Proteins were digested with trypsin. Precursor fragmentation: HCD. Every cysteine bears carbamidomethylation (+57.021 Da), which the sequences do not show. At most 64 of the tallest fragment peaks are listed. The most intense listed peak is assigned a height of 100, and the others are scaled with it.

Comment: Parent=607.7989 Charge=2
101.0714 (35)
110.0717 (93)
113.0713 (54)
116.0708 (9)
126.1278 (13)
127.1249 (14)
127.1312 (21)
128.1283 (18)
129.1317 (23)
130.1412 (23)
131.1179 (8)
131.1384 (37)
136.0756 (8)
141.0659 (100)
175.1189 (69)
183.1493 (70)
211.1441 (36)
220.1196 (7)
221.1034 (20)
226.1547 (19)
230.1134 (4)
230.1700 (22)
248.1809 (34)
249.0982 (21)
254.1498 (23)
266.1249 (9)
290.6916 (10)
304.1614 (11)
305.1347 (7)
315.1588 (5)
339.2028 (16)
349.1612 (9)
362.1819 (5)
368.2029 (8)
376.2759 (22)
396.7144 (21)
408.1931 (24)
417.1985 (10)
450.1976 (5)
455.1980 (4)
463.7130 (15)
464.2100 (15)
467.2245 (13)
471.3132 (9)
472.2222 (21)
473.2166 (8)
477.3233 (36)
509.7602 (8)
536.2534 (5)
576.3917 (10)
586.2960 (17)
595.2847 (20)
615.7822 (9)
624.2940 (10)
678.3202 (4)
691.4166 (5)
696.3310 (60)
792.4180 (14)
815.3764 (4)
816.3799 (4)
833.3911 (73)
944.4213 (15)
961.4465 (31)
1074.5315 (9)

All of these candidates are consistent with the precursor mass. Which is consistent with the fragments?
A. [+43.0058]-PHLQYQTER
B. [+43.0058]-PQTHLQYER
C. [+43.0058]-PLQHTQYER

Select C ([+43.0058]-PLQHTQYER).

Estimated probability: 99%
Fragment annotation: 175.12 [y1] | 304.16 [y2] | 467.22 [y3] | 595.28 [y4] | 696.33 [y5] | 833.39 [y6] | 417.20 [y6^2] | 961.45 [y7] | 1074.53 [y8] | 141.07 [b1] | 254.15 [b2] | 450.20 [y3-NH3] | 678.32 [y5-H2O] | 815.38 [y6-H2O] | 408.19 [y6-H2O^2] | 944.42 [y7-NH3] | 472.22 [y7-H2O^2] | 113.07 [a1] | 226.15 [a2] | 230.11 [internal TQ] | 266.12 [internal QH] | 101.07 [imm(Q)] | 110.07 [imm(H)] | 136.08 [imm(Y)] | 816.38 [y6-H2O isotope]